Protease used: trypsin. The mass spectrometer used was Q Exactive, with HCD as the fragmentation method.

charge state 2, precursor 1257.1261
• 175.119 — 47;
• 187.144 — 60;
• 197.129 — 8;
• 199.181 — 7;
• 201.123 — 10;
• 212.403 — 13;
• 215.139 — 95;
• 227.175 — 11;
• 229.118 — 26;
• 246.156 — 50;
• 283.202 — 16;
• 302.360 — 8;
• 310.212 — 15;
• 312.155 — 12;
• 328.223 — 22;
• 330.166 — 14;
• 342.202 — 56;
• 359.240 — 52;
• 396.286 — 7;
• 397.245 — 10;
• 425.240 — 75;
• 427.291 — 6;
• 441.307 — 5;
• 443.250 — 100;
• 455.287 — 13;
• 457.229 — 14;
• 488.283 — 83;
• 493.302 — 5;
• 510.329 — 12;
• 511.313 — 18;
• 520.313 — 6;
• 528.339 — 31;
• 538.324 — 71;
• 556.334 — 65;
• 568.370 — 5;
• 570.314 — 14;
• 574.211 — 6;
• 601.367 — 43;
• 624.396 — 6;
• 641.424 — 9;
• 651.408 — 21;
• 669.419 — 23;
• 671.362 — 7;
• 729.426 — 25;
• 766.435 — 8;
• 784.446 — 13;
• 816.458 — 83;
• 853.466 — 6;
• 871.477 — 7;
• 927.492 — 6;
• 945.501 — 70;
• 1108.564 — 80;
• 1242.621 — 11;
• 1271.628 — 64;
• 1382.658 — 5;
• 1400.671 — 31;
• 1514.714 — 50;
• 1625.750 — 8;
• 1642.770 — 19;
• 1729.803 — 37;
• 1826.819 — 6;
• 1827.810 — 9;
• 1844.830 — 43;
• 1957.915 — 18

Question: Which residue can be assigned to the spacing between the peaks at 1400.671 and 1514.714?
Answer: Delta = 114.043; match: asparagine (N) (residue mass 114.043).

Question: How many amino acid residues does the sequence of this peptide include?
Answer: Number of residues: 21.

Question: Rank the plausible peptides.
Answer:
1. TLLDLLDSQNEYYESQIELAR, secure, 99%

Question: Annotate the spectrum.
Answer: 175.12 = y1 | 187.14 = a2 | 197.13 = b2-H2O | 199.18 = internal LL-CO | 201.12 = internal LD-CO | 215.14 = b2 | 227.18 = internal LL | 229.12 = internal LD | 246.16 = y2 | 310.21 = b3-H2O | 328.22 = b3 | 342.20 = internal LLD | 359.24 = y3 | 425.24 = b4-H2O | 443.25 = b4 | 455.29 = internal LLDL | 457.23 = internal DLLD | 488.28 = y4 | 528.34 = a5 | 538.32 = b5-H2O | 556.33 = b5 | 601.37 = y5 | 641.42 = a6 | 651.41 = b6-H2O | 669.42 = b6 | 729.43 = y6 | 766.44 = b7-H2O | 784.45 = b7 | 816.46 = y7 | 853.47 = b8-H2O | 871.48 = b8 | 927.49 = y8-H2O | 945.50 = y8 | 1108.56 = y9 | 1242.62 = b11 | 1271.63 = y10 | 1382.66 = y11-H2O | 1400.67 = y11 | 1514.71 = y12 | 1625.75 = y13-NH3 | 1642.77 = y13 | 1729.80 = y14 | 1826.82 = y15-H2O | 1827.81 = y15-NH3 | 1844.83 = y15 | 1957.92 = y16

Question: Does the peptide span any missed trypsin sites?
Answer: Missed cleavages: none.

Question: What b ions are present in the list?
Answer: b2, b3, b4, b5, b6, b7, b8 and b11.

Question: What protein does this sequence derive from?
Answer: Agglutination protein (C3928_04805, A0A2S6F1N7), residues 381 to 401; the same sequence is also encoded elsewhere (other genes: 2).